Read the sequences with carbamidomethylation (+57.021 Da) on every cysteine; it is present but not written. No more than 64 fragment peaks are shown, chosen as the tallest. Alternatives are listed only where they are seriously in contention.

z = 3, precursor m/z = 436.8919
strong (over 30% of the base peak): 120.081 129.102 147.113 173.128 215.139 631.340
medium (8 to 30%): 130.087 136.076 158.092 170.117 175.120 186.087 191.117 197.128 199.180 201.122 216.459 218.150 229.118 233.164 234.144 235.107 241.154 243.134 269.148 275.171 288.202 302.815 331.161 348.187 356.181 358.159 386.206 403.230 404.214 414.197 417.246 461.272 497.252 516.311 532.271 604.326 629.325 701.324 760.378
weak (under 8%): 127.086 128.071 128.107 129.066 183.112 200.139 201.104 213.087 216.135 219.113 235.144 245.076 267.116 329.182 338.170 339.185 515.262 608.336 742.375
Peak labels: y1 (147.113), y2 (234.144), y3 (348.187), y4 (461.272), y5 (608.336), b5 (515.262), b7 (701.324), y1-H2O (129.102), y1-NH3 (130.087), y2-H2O (216.135), y3-NH3 (331.161), b3-H2O (339.185), b5-H2O (497.252), imm(F) (120.081)
Top candidate: KPMASADFLNSK
Reliability: firm, 99%
Lower-ranked matches: none
Modified residues: none | Calculated mass: 1307.6544 Da | Error: -0.4 ppm | Intensity explained: 33% | Bond coverage: 6 of 11 | Neutral mass: 1307.654 Da | Order not fixed by the main ion series: K1-S5, A6-D7

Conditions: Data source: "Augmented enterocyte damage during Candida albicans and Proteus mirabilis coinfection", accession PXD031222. Organisms in this study: Candida albicans and Proteus mirabilis HI4320. Recorded for this sample: strain: HI4320; medium: KBM cell culture medium; treatment: none (unconditioned medium); time: 5 h. The peptides come from proteins digested with trypsin. The mass spectrometer used for acquisition was Q Exactive HF.